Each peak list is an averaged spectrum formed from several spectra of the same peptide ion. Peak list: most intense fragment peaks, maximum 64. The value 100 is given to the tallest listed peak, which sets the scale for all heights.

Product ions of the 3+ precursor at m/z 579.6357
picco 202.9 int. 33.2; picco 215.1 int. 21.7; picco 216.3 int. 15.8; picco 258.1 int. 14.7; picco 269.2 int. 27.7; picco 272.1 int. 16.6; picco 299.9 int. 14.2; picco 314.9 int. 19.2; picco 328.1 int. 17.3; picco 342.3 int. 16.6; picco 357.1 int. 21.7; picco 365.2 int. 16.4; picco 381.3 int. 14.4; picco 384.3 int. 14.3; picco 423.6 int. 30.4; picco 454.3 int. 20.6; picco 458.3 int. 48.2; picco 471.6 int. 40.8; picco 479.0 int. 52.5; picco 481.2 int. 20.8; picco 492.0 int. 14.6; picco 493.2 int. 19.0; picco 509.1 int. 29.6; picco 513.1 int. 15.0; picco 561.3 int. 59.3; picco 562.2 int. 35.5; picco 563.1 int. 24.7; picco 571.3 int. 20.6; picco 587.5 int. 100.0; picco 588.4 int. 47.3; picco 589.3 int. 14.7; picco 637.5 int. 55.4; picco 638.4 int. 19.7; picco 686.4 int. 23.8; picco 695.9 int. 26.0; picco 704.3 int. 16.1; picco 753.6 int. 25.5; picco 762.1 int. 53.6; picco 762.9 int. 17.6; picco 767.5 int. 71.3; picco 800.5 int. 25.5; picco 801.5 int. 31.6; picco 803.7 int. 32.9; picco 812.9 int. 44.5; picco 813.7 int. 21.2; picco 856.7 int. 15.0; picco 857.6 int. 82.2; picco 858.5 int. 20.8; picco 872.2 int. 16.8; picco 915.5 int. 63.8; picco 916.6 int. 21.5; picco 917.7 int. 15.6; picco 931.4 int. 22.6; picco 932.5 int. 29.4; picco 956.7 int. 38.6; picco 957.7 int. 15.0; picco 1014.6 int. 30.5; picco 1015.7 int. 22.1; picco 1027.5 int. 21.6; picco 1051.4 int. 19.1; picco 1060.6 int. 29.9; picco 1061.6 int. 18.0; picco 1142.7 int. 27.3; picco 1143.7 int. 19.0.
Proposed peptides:
#1 LTDAGHQVN[Deamidated]NVEVIAR [low]
#2 LTDAGHQVNN[Deamidated]VEVIAR [low]
Localization is not certain.
From protein: Murein tetrapeptide carboxypeptidase (ldcA, P76008)
Residues: 26-41
Taxon: Escherichia coli
Annotated peaks (top candidate):
mz,ion
215.1,b2
342.3,y3-NH3
458.3,y4 or b5
587.5,y5
588.4,y5+i
686.4,y6
704.3,y13²⁺
762.1,y14²⁺
800.5,y7
812.9,y15²⁺
915.5,y8
916.6,y8+i
1014.6,y9
1015.7,y9+i
1051.4,b10
1142.7,y10
1143.7,y10+i

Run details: The sample under study is from Escherichia coli. Precursor fragmentation: HCD. Fragment masses are of low resolution, good to about 0.5 m/z.